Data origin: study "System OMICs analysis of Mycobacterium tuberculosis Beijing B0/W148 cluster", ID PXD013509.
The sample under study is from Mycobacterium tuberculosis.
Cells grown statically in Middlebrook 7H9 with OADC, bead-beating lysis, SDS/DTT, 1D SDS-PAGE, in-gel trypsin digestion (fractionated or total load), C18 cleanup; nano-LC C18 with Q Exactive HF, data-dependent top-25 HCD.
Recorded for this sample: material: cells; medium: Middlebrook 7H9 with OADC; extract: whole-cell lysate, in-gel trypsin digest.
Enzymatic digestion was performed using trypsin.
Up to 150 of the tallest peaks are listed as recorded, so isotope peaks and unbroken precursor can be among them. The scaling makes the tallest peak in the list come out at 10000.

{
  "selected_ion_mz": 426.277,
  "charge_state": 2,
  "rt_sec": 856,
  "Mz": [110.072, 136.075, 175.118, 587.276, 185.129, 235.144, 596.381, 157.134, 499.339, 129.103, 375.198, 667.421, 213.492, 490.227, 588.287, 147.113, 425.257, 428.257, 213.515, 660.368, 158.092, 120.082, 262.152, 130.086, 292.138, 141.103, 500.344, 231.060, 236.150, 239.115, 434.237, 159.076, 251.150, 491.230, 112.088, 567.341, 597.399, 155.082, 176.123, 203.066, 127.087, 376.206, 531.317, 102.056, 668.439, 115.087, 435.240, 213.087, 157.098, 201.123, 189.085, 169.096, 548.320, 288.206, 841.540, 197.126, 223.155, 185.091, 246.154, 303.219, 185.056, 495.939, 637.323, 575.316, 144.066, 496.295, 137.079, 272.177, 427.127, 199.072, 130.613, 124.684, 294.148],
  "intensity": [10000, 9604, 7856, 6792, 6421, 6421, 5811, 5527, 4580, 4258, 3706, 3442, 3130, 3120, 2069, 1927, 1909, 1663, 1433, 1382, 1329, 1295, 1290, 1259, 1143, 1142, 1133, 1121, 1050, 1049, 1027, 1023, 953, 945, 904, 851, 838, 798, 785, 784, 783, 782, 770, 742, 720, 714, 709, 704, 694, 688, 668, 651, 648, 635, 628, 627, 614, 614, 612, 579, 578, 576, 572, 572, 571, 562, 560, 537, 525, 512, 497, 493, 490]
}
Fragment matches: 175.12 [y1], 303.22 [y2], 499.34 [y4], 596.38 [y5], 667.42 [y6], 185.13 [b2], 158.09 [y1-NH3], 157.13 [a2], 112.09 [immonium R-NH3], 176.12 [y1 iso1], 500.34 [y4 iso1]
Best hit: ALAPPVKR
Estimated probability: 0.60
Not ruled out: LAAPVPRK, probability 0.35